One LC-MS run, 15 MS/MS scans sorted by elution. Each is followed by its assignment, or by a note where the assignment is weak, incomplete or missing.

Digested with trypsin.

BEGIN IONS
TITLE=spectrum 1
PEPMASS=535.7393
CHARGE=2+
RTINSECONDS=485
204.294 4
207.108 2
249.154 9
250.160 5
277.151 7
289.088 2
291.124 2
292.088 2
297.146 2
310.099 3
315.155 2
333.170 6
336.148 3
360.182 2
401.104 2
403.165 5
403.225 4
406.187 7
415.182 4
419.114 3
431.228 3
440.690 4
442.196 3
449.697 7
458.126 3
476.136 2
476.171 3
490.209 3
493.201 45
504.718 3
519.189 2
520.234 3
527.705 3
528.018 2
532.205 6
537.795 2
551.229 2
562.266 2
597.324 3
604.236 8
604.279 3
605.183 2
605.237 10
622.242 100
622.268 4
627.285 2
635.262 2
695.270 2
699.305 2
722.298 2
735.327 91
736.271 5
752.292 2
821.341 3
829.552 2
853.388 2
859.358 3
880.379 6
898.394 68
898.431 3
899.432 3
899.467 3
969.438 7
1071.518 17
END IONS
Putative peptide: TAYIEC[Carbamidomethyl]EGK
Assignment confidence: 0.99
Peak assignments:
| m/z | ion |
|---|---|
| 622.242 | y5 |
| 735.327 | y6 |
| 898.394 | y7 |
| 493.201 | y4 |
| 604.236 | y5-H2O |
| 277.151 | int. YI |
| 449.697 | y7++ |
| 969.438 | y8 |
| 333.170 | y3 |
| 880.379 | y7-H2O |
| 532.205 | int. IEC[Carbamidomethyl]E |
| 440.690 | y7-H2O++ |
| 476.171 | y4-NH3 |
| 336.148 | b3 |
| 431.228 | b4-H2O |
| 476.136 | int. EC[Carbamidomethyl]EG |

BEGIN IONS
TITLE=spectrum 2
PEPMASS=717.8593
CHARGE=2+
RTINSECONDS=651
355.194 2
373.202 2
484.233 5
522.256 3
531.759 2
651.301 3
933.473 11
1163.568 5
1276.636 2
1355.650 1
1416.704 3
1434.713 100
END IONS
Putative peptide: GTLTEPGKESPYR
Assignment confidence: 0.90
Peak assignments:
| m/z | ion |
|---|---|
| 1434.713 | prec |
| 933.473 | y8 |
| 1163.568 | y10 |
| 484.233 | b5-H2O |
| 651.301 | y5 |
| 522.256 | y4 |
| 1276.636 | y11 |
| 355.194 | b4-H2O |
| 373.202 | b4 |
| 531.759 | y9++ |

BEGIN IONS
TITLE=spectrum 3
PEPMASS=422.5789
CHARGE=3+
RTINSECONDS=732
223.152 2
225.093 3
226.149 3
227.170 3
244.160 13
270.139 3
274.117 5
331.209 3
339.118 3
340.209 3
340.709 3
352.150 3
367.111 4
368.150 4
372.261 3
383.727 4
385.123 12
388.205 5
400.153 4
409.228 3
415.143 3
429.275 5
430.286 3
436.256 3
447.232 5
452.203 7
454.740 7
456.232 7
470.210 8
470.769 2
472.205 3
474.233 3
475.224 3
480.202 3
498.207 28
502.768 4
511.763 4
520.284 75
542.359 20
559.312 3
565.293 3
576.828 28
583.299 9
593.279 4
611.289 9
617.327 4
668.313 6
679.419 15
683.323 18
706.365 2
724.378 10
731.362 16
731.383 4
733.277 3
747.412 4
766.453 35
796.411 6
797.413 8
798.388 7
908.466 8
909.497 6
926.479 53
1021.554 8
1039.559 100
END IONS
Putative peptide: IILC[Carbamidomethyl]SHLGKPK
Assignment confidence: 0.99
Peak assignments:
| m/z | ion |
|---|---|
| 1039.559 | y9 |
| 520.284 | y9++ |
| 926.479 | y8 |
| 766.453 | y7 |
| 576.828 | y10++ |
| 498.207 | int. LC[Carbamidomethyl]SH |
| 542.359 | y5 |
| 679.419 | y6 |
| 244.160 | y2 |
| 385.123 | int. C[Carbamidomethyl]SH |
| 724.378 | b6 |
| 1021.554 | y9-H2O |
| 908.466 | y8-H2O |
| 454.740 | y8-H2O++ |
| 429.275 | y4 |
| 511.763 | y9-NH3++ |
| 383.727 | y7++ |
| 372.261 | y3 |
| 474.233 | int. ILC[Carbamidomethyl]S |
| 340.209 | y6++ |
| 227.170 | b2 |
| 706.365 | b6-H2O |

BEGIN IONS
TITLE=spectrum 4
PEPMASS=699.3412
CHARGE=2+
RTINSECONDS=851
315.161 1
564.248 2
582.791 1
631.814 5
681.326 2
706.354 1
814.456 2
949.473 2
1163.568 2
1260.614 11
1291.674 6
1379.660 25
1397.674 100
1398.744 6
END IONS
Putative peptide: HPDVDKMVEATR
Assignment confidence: 0.90
Peak assignments:
| m/z | ion |
|---|---|
| 1397.674 | prec |
| 1260.614 | y11 |
| 564.248 | b5 |
| 949.473 | y8 |
| 1163.568 | y10 |
| 706.354 | y6 |

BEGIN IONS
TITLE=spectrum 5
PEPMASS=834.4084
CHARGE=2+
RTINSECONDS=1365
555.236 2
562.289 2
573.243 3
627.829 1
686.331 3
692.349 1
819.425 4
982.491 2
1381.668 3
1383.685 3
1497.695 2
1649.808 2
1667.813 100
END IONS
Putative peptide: GLDESALYKEQTTGR
Assignment confidence: 0.90
Peak assignments:
| m/z | ion |
|---|---|
| 1667.813 | prec |
| 819.425 | y7 |
| 573.243 | b6 |
| 686.331 | b7 |
| 982.491 | y8 |
| 555.236 | b6-H2O |
| 562.289 | y5 |
| 1497.695 | y13 |

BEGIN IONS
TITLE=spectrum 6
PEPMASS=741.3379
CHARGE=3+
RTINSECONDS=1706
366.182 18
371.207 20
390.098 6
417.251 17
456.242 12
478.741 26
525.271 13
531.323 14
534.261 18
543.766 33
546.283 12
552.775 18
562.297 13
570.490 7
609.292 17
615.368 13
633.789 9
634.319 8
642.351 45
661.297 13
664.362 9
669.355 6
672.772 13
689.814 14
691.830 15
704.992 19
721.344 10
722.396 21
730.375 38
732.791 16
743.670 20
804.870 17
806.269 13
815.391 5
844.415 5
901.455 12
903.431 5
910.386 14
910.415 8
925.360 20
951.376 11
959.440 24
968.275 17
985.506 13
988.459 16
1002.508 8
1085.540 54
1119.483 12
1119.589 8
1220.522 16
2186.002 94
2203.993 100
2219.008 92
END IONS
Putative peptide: RADVTVVC[Carbamidomethyl]TTC[Carbamidomethyl]DNPSEIER
Assignment confidence: 0.99
Peak assignments:
| m/z | ion |
|---|---|
| 1085.540 | b10-H2O |
| 642.351 | b6 |
| 730.375 | y6 |
| 543.766 | b10-NH3++ |
| 959.440 | y8 |
| 417.251 | y3 |
| 732.791 | y12-NH3++ |
| 1220.522 | y10 |
| 689.814 | b12++ |
| 525.271 | b5-H2O |
| 661.297 | y11++ |
| 546.283 | y4 |
| 901.455 | b8 |
| 1119.483 | y9 |
| 1002.508 | b9 |
| 844.415 | y7 |

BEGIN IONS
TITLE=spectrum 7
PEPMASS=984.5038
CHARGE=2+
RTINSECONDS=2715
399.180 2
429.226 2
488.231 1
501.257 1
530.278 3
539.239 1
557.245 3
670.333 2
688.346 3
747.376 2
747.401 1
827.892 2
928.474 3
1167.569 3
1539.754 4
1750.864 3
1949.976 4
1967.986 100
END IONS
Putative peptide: ISIDTSAIQYESDKEIR
Assignment confidence: 0.90
Peak assignments:
| m/z | ion |
|---|---|
| 1967.986 | prec |
| 1539.754 | y13 |
| 530.278 | b5 |
| 688.346 | b7 |
| 670.333 | b7-H2O |
| 429.226 | b4 |
| 827.892 | y14++ |
| 747.401 | y6 |

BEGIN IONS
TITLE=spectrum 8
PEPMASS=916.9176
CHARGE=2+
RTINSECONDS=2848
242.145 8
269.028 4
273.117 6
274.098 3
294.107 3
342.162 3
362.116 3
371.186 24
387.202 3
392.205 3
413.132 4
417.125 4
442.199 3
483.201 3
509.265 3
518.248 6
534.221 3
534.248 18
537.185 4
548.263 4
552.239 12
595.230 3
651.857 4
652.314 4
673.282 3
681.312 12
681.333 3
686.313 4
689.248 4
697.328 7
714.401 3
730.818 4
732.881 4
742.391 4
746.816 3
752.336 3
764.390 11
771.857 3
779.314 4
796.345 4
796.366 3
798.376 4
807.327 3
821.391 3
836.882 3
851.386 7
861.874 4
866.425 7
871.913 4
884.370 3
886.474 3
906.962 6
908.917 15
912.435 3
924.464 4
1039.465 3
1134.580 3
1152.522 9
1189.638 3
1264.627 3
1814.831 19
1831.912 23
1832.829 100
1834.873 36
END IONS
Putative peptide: LQEYFDDGTLVC[Carbamidomethyl]TSGK
Assignment confidence: 0.90
Peak assignments:
| m/z | ion |
|---|---|
| 1832.829 | prec |
| 371.186 | b3 |
| 534.248 | b4 |
| 552.239 | y5 |
| 764.390 | y7 |
| 1152.522 | y11 |
| 242.145 | b2 |
| 851.386 | y15-H2O++ |
| 796.345 | b6 |
| 779.314 | b6-NH3 |
| 274.098 | int. DGT |
| 681.333 | b5 |
| 534.221 | y5-H2O |
| 392.205 | y4 |

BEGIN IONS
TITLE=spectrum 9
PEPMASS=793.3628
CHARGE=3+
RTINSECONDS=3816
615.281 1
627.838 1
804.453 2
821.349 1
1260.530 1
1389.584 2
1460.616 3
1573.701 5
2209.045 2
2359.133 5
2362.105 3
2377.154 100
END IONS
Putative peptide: AC[Carbamidomethyl]DLHLTEAFASAGLDSGSNWR
Assignment confidence: 0.60
Peak assignments:
| m/z | ion |
|---|---|
| 821.349 | y7 |
| 615.281 | b11++ |

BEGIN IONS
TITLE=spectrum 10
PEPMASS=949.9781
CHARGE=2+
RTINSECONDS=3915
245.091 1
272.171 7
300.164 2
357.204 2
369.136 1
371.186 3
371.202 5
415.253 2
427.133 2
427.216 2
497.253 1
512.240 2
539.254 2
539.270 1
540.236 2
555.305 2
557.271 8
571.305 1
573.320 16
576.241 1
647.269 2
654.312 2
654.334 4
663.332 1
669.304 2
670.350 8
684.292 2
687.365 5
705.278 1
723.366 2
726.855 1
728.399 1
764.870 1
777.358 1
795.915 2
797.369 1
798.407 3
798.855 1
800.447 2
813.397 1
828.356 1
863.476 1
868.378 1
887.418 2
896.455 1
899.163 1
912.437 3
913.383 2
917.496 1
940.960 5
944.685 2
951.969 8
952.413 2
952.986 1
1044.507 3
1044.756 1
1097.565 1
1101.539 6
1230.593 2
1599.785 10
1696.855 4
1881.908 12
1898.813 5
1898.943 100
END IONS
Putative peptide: WLAADLQDADLNPELSK
Assignment confidence: 0.99
Peak assignments:
| m/z | ion |
|---|---|
| 1898.943 | prec |
| 573.320 | y5 |
| 1599.785 | y15 |
| 670.350 | b6 |
| 557.271 | b5 |
| 272.171 | a2 |
| 1101.539 | y10 |
| 371.202 | b3 |
| 687.365 | y6 |
| 940.960 | prec-H2O++ |
| 798.407 | b7 |
| 555.305 | y5-H2O |
| 800.447 | y7 |
| 300.164 | b2 |
| 539.254 | b5-H2O |
| 427.216 | int. PELS |
| 764.870 | y14++ |
| 663.332 | y12-NH3++ |

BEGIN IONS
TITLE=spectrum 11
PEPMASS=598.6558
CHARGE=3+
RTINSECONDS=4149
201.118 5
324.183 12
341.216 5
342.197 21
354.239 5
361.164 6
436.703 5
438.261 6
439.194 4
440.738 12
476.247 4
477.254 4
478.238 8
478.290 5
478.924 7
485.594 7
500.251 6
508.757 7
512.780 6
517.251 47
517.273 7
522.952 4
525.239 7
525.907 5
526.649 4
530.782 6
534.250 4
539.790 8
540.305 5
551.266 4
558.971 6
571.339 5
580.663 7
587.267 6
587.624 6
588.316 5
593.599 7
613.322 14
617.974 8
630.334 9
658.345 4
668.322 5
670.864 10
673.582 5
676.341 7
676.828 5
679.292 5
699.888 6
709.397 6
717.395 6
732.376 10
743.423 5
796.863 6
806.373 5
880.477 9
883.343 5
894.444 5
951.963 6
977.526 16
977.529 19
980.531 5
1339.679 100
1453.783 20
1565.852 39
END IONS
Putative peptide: EVLINFTPHLIPMNR
Assignment confidence: 0.99
Peak assignments:
| m/z | ion |
|---|---|
| 1339.679 | y11 |
| 517.251 | y4 |
| 1565.852 | y13 |
| 342.197 | b3 |
| 977.529 | y8 |
| 613.322 | y10++ |
| 440.738 | y7++ |
| 324.183 | b3-H2O |
| 630.334 | y5 |
| 880.477 | y7 |
| 539.790 | y9++ |
| 517.273 | b9-H2O++ |
| 530.782 | y9-H2O++ |
| 201.118 | a2 |
| 743.423 | y6 |
| 341.216 | int. LIN |
| 476.247 | int. INFT |

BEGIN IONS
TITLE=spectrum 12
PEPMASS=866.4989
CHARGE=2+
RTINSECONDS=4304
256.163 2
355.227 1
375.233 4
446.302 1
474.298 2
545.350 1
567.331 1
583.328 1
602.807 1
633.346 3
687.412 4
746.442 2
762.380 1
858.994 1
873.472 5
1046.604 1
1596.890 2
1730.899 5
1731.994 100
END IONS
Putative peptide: FKVVNVADLLSLQSAK
Assignment confidence: 0.90
Peak assignments:
| m/z | ion |
|---|---|
| 873.472 | b8 |
| 687.412 | b6 |
| 375.233 | b3 |
| 633.346 | y6 |
| 474.298 | b4 |
| 746.442 | y7 |

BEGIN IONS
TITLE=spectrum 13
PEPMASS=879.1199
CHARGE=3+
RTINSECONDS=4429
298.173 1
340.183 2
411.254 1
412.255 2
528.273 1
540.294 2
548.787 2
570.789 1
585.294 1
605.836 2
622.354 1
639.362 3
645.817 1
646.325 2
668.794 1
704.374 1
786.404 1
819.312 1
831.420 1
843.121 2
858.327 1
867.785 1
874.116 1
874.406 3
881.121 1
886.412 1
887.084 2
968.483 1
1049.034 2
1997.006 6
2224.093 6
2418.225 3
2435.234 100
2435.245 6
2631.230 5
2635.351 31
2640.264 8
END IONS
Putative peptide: SLPIEVTNGTLEGDIKPGDITFYR
Assignment confidence: 0.90
Peak assignments:
| m/z | ion |
|---|---|
| 2435.245 | y22 |
| 1997.006 | y18 |
| 639.362 | b6 |
| 2418.225 | y22-NH3 |
| 548.787 | y9++ |
| 540.294 | b5 |
| 411.254 | b4 |
| 298.173 | b3 |
| 968.483 | y8 |

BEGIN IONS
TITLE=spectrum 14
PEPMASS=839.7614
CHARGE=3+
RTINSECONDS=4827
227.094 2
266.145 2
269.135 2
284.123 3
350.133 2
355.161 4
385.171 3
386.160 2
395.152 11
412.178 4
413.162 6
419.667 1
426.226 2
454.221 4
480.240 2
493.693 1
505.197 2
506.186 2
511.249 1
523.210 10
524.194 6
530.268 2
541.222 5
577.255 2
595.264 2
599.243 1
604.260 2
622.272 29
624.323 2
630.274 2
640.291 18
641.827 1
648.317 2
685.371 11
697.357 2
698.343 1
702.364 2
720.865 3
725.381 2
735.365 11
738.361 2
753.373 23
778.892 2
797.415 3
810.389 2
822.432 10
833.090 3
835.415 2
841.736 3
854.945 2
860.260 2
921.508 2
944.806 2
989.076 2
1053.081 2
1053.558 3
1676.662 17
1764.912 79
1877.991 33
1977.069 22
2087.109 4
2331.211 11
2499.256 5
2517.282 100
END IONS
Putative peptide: EGPEQVIPINSGDLFVHPLWNR
Assignment confidence: 0.90
Peak assignments:
| m/z | ion |
|---|---|
| 2517.282 | prec |
| 1764.912 | y15 |
| 1877.991 | y16 |
| 622.272 | b6-H2O |
| 753.373 | b7 |
| 1977.069 | y17 |
| 640.291 | b6 |
| 735.365 | b7-H2O |
| 395.152 | b4-H2O |
| 2331.211 | y20 |
| 685.371 | y5 |
| 523.210 | b5-H2O |
| 822.432 | y6 |
| 413.162 | b4 |
| 524.194 | b5-NH3 |
| 541.222 | b5 |
| 355.161 | int. PEQ |
| 2087.109 | y18-H2O |
| 412.178 | int. GPEQ |
| 385.171 | a4 |
| 720.865 | y12++ |
| 284.123 | b3 |
| 725.381 | a7 |
| 921.508 | y7 |

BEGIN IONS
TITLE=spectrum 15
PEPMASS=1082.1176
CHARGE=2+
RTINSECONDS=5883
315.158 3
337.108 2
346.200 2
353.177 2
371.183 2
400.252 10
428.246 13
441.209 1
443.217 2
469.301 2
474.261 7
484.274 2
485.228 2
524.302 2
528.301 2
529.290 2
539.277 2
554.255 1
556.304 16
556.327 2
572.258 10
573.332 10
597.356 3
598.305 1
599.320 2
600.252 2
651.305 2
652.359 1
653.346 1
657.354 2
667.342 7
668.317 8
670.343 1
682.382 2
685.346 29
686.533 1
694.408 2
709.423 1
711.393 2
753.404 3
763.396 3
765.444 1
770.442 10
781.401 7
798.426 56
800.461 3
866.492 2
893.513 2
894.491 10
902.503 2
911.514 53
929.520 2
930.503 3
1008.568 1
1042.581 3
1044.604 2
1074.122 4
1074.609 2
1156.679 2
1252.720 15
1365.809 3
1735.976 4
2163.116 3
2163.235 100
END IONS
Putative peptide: ISNIQEILPLLEQVVQAGAK
Assignment confidence: 0.99
Peak assignments:
| m/z | ion |
|---|---|
| 2163.235 | prec |
| 798.426 | b7 |
| 911.514 | b8 |
| 685.346 | b6 |
| 556.304 | b5 |
| 1252.720 | y12 |
| 428.246 | b4 |
| 894.491 | b8-NH3 |
| 573.332 | y6 |
| 400.252 | a4 |
| 668.317 | b6-NH3 |
| 474.261 | y5 |
| 667.342 | b6-H2O |
| 781.401 | b7-NH3 |
| 1735.976 | y16 |
| 1042.581 | y10 |
| 800.461 | y8 |
| 315.158 | b3 |
| 1365.809 | y13 |
| 539.277 | b5-NH3 |
| 484.274 | int. IQEI |
| 346.200 | y4 |
| 893.513 | b8-H2O |
| 657.354 | a6 |
| 1008.568 | b9 |